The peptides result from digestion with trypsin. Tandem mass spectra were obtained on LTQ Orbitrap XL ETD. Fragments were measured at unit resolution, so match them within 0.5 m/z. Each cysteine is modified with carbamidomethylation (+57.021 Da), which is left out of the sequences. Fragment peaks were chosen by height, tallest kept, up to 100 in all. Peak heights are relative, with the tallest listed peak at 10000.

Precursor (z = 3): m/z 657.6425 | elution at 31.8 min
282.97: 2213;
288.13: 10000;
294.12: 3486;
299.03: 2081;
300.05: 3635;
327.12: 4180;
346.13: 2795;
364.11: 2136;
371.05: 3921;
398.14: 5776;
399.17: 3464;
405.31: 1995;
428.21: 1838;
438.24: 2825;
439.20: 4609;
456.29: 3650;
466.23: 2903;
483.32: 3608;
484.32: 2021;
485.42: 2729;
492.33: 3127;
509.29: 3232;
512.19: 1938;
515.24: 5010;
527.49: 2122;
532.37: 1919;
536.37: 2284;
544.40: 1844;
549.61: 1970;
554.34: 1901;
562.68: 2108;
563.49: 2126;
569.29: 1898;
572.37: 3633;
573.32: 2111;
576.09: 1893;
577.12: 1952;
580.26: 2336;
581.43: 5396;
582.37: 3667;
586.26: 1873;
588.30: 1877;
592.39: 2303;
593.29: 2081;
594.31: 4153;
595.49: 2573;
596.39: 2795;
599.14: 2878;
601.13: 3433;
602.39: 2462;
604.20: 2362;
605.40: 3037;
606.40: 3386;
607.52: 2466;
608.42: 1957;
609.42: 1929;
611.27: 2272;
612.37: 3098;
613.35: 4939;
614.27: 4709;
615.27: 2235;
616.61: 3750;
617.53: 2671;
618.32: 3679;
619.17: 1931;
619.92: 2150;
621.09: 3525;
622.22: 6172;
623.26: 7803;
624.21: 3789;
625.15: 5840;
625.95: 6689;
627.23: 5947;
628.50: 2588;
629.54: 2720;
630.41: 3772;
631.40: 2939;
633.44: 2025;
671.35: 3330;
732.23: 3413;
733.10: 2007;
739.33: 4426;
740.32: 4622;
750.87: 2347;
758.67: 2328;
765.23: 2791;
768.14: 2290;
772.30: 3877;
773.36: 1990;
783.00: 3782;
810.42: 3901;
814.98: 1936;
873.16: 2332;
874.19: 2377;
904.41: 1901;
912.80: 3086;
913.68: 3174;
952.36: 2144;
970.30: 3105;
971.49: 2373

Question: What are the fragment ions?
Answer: 581.43 (b(10)^2) | 739.33 (y(6)) | 810.42 (y(7)) | 772.30 (b(7)) | 572.37 (b(5) or b(10)-18^2) | 671.35 (b(6)) | 509.29 (y(4)) | 970.30 (y(8)) | 912.80 (b(16)^2) | 438.24 (y(3)) | 971.49 (y(8) 13C) | 773.36 (b(7) 13C)

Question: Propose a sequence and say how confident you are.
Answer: {"KVNDDVTTQCATEAYQK": 0.99}

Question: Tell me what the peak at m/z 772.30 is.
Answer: The identity of the m/z 772.30 peak is b(7): the first 7 residues (KVNDDVT), charge 1+.

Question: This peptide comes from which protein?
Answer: Uncharacterized protein (TCDM_00892, V5DSP6), residues 143 to 159.

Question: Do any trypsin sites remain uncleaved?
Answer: 1 skipped, after K1.